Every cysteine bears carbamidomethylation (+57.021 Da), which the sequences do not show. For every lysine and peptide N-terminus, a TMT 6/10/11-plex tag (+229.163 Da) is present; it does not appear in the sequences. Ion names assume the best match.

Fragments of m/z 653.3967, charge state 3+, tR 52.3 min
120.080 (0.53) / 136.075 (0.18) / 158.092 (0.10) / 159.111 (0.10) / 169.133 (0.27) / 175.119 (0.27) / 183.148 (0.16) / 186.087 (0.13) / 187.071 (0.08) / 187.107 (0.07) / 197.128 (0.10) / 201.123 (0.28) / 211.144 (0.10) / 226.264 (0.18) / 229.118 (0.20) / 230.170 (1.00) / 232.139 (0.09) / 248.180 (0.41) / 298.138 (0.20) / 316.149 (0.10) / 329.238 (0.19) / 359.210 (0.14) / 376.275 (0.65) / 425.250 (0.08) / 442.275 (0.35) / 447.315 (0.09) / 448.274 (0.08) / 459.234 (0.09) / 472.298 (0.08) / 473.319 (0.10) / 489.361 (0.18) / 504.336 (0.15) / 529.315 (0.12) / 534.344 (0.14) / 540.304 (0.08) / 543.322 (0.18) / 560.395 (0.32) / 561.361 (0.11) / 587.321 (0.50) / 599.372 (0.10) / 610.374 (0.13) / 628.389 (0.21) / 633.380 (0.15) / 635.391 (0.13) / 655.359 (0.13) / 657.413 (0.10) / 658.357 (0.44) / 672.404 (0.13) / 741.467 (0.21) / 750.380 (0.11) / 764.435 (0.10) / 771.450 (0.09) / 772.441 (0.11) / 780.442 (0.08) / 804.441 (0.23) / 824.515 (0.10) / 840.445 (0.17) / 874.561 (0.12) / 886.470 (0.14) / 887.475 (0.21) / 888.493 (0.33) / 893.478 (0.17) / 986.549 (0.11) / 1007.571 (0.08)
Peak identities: 376.28: y(1), 489.36: y(2), 560.40: y(3), 874.56: y(6), 329.24: b(1), 628.39: b(4), 741.47: b(5), 888.49: b(6), 610.37: b(4)-H2O, 230.17: tag ion
Call: VPTTLM(ox)PVNTVALK, probability 99%
Mods: oxidation on M6 | Bond coverage: 8 of 13 | Protein match: Mitochondrial antiviral-signaling protein (MAVS, Q7Z434) | Neutral mass: 1957.168 Da | Order not shown by the fragments: P2-T4, P7-V8, N9-V11

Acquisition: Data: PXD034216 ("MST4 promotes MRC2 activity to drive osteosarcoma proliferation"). The biological source of the sample is Homo sapiens. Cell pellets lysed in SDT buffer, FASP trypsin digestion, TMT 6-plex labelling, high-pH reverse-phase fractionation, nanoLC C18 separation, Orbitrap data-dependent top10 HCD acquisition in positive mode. The sample was digested using trypsin. The instrument was Orbitrap Fusion, and the fragmentation method was HCD.